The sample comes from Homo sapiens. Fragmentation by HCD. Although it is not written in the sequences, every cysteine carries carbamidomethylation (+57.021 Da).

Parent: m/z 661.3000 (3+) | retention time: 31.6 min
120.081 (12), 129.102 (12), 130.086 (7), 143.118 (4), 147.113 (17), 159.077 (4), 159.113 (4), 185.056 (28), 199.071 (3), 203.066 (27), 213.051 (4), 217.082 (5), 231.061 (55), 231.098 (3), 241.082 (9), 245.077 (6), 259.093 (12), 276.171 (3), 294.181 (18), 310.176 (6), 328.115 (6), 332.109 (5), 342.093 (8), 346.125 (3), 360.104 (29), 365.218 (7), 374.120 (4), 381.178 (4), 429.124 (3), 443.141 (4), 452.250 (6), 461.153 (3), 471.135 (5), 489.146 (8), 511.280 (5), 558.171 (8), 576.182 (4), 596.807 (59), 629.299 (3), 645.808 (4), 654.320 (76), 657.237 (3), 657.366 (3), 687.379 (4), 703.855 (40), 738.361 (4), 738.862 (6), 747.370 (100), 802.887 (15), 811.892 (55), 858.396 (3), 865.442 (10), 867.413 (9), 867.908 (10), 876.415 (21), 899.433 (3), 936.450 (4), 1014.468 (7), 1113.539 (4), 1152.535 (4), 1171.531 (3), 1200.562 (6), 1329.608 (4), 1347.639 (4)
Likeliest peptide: DDEESVDGNRPSSAASAFK - probable
Modified residues: none; Chemical formula: C80H124N24O35; Monoisotopic mass: 1980.8661 Da; Cleavages seen: 12 of 18; From protein: CLIP-associating protein 2 (CLASP2, O75122); Residues: 10-28; Taxon: Homo sapiens; Precursor neutral mass: 1980.878 Da
Marked peaks: 147.113 = y_1; 294.181 = y_2; 365.218 = y_3; 452.250 = y_4; 865.442 = y_9; 511.280 = y_10²⁺; 596.807 = y_12²⁺; 654.320 = y_13²⁺; 703.855 = y_14²⁺; 747.370 = y_15²⁺; 811.892 = y_16²⁺; 876.415 = y_17²⁺; 231.061 = b_2; 360.104 = b_3; 489.146 = b_4; 576.182 = b_5; 129.102 = y_1-H2O; 130.086 = y_1-NH3; 276.171 = y_2-H2O; 645.808 = y_13-NH3²⁺; 738.361 = y_15-H2O²⁺; 738.862 = y_15-NH3²⁺; 802.887 = y_16-H2O²⁺; 867.413 = y_17-H2O²⁺; 867.908 = y_17-NH3²⁺; 213.051 = b_2-H2O; 342.093 = b_3-H2O; 471.135 = b_4-H2O; 558.171 = b_5-H2O; 657.237 = b_6-H2O; 203.066 = a_2; 332.109 = a_3; 461.153 = a_4; 159.077 = int(SA); 199.071 = int(ES-H2O); 217.082 = int(ES); 231.098 = int(EE-CO); 241.082 = int(EE-H2O); 245.077 = int(DE); 259.093 = int(EE); 328.115 = int(EES-H2O); 346.125 = int(EES); 374.120 = int(DEE); 120.081 = F immonium